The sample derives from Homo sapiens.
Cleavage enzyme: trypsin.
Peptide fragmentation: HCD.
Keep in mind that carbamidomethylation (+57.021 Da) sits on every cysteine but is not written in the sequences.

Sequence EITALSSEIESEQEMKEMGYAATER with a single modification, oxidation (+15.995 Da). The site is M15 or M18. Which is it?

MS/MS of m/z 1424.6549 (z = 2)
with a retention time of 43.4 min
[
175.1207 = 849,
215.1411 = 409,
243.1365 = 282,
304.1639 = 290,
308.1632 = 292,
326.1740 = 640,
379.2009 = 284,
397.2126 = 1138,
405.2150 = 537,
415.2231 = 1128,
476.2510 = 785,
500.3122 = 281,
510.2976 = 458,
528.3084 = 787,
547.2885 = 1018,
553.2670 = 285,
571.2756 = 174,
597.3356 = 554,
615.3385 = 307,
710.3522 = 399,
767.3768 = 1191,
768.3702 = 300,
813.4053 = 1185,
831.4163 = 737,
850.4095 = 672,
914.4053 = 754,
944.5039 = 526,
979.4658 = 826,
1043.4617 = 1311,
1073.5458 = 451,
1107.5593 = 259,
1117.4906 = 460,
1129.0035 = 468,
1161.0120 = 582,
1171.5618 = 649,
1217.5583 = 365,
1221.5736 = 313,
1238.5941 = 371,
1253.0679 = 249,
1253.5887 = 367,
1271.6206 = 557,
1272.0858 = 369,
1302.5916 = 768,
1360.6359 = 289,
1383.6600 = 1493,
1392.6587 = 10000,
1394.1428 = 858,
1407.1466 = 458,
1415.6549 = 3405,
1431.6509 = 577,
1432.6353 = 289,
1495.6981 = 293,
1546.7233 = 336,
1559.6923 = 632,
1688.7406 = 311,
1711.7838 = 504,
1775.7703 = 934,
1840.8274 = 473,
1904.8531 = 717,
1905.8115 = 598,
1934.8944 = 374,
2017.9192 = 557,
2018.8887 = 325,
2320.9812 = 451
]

The signal assigned to y8 at 914.4053, y9 at 1043.4617 and y10 at 1171.5618 is compatible with M18 and not with M15. The modification resides on M18; written in full, EITALSSEIESEQEMKEM[+15.9949]GYAATER.

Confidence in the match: confident, 99%
Assignments: 175.12 -> y1 | 215.14 -> a2 | 243.14 -> b2 | 304.16 -> y2 | 326.17 -> b3-H2O | 397.21 -> b4-H2O | 405.22 -> y3 | 415.22 -> b4 | 476.25 -> y4 | 500.31 -> a5 | 510.30 -> b5-H2O | 528.31 -> b5 | 547.29 -> y5 | 597.34 -> b6-H2O | 615.34 -> b6 | 710.35 -> y6 | 767.38 -> y7 | 813.41 -> b8-H2O | 831.42 -> b8 | 850.41 -> y8-CH4SO | 914.41 -> y8 | 944.50 -> b9 | 1043.46 -> y9 | 1073.55 -> b10 | 1107.56 -> y10-CH4SO | 1117.49 -> y19++ | 1129.00 -> y20-CH4SO++ | 1161.01 -> y20++ | 1171.56 -> y10 | 1217.56 -> y21++ | 1238.59 -> y11-CH4SO | 1253.07 -> y22++ | 1271.62 -> b12-H2O | 1302.59 -> y11 | 1392.66 -> p-CH4SO++ | 1415.65 -> p-H2O++ | 1431.65 -> y12 | 1495.70 -> y13-CH4SO | 1546.72 -> b14 | 1559.69 -> y13 | 1688.74 -> y14 | 1711.78 -> y15-CH4SO | 1775.77 -> y15 | 1840.83 -> y16-CH4SO | 1934.89 -> b17 | 2017.92 -> y17